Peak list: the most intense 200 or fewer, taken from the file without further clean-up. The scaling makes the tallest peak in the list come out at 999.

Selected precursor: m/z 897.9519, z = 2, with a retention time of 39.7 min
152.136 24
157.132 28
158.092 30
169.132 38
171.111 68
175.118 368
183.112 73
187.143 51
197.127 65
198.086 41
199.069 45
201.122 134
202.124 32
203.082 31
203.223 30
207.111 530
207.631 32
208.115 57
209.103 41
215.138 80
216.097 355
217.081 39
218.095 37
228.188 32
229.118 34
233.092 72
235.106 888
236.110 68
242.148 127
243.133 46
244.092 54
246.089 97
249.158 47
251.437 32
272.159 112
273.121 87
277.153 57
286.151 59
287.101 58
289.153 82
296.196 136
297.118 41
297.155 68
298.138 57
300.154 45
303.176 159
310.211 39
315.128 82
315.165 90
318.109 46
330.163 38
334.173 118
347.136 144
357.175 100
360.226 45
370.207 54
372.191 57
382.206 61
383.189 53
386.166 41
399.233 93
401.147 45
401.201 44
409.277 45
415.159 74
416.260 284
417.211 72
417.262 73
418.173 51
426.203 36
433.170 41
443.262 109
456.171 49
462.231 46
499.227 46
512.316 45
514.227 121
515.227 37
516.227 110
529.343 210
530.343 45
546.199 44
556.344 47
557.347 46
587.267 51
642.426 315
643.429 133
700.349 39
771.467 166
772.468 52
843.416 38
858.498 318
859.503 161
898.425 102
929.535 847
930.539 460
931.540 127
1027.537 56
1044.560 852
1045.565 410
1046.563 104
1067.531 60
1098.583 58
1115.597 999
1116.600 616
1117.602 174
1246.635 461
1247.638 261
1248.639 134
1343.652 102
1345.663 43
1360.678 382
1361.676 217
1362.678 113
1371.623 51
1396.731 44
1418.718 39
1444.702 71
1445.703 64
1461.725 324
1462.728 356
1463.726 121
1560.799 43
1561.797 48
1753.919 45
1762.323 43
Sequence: YAVTNMADASELILQR, secure
Molecular formula: C77H127N21O26S | Monoisotopic mass: 1793.8982 Da | Error: -5.0 ppm | Cleavages seen: 14 of 15 | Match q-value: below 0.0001 | From protein: Beta-ketoacyl-[acyl-carrier-protein] synthase III (fabH, A5FM89) | Location: 227-242 | Taxon: Flavobacterium johnsoniae | Precursor neutral mass: 1793.889 Da
Fragment matches: {"158.092": "y1-NH3", "171.111": "internal AV", "175.118": "y1", "183.112": "internal VT-H2O", "198.086": "internal TN-H2O", "199.069": "internal SE-H2O", "201.122": "internal VT", "202.124": "internal VT iso1", "203.082": "internal MA", "207.111": "a2", "208.115": "a2 iso1", "215.138": "internal EL-CO", "216.097": "internal TN", "217.081": "internal SE", "218.095": "internal NM-CO", "235.106": "b2", "236.110": "b2 iso1", "242.148": "internal LQ", "243.133": "internal EL", "246.089": "internal NM", "272.159": "internal AVT", "286.151": "y2-NH3", "297.155": "internal VTN-H2O", "303.176": "y2", "315.165": "internal VTN", "318.109": "internal MAD", "330.163": "internal SEL", "334.173": "b3", "347.136": "internal TNM", "399.233": "y3-NH3", "401.201": "internal ASEL", "416.260": "y3", "417.211": "b4-H2O", "417.262": "y3 iso1", "418.173": "internal TNMA", "512.316": "y4-NH3", "529.343": "y4", "530.343": "y4 iso1", "642.426": "y5", "643.429": "y5 iso1", "771.467": "y6", "772.468": "y6 iso1", "858.498": "y7", "859.503": "y7 iso1", "929.535": "y8", "930.539": "y8 iso1", "931.540": "y8 iso2", "1027.537": "y9-NH3", "1044.560": "y9", "1045.565": "y9 iso1", "1046.563": "y9 iso2", "1115.597": "y10", "1116.600": "y10 iso1", "1117.602": "y10 iso2", "1246.635": "y11", "1247.638": "y11 iso1", "1248.639": "y11 iso2", "1343.652": "y12-NH3", "1360.678": "y12", "1361.676": "y12 iso1", "1362.678": "y12 iso2", "1444.702": "y13-NH3", "1445.703": "y13-NH3 iso1", "1461.725": "y13", "1462.728": "y13 iso1", "1463.726": "y13 iso2", "1560.799": "y14", "1561.797": "y14 iso1"}

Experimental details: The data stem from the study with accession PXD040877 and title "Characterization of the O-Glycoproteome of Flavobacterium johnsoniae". The biological material was derived from Flavobacterium johnsoniae UW101. Experimental condition: strain: UW101; material: soluble fraction; extract: SDS-PAGE gel bands, trypsin digest. Enzyme used for proteolysis: trypsin. Which instrument? Orbitrap Fusion Lumos.